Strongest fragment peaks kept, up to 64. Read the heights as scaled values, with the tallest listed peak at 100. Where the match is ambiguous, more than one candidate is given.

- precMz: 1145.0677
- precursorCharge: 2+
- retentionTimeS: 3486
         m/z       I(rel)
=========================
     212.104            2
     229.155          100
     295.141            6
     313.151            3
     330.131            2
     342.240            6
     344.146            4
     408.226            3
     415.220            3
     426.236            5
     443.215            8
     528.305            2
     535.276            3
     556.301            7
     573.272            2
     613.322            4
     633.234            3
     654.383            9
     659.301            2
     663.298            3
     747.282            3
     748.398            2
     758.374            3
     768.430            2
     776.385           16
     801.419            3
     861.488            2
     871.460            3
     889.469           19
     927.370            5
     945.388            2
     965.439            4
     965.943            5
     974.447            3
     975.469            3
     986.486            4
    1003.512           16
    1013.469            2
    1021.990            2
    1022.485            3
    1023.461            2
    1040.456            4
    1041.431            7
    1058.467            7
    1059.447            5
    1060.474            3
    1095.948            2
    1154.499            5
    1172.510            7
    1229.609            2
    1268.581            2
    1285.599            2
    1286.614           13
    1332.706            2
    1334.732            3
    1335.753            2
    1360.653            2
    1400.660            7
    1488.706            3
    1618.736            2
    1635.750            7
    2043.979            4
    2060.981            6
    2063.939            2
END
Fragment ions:
229.155 y2
342.240 y3
654.383 y6
801.419 y7
1286.614 y11
1400.660 y12
344.146 b3
443.215 b4
556.301 b5
613.322 b6
776.385 b7
889.469 b8
1003.512 b9
1229.609 b11
1360.653 b12
1488.706 b13
1635.750 b14
2060.981 b18
758.374 b7-H2O
871.460 b8-H2O
986.486 b9-NH3
415.220 a4
528.305 a5
212.104 internal-NP
295.141 internal-PNT-H2O
313.151 internal-PNT
330.131 internal-DDV
426.236 internal-PNTL
633.234 internal-PEMQM[Oxidation]
Best hit: LDDVLGYINPEMQM[Oxidation]PNTLPL (very strong)
Modified residues: oxidation on M14; Chemical formula: C101H161N23O33S2; Error: +6.1 ppm; Share of listed intensity explained: 71%; Neutral mass: 2288.121 Da

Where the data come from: Source organism: Homo sapiens. These are HCD spectra.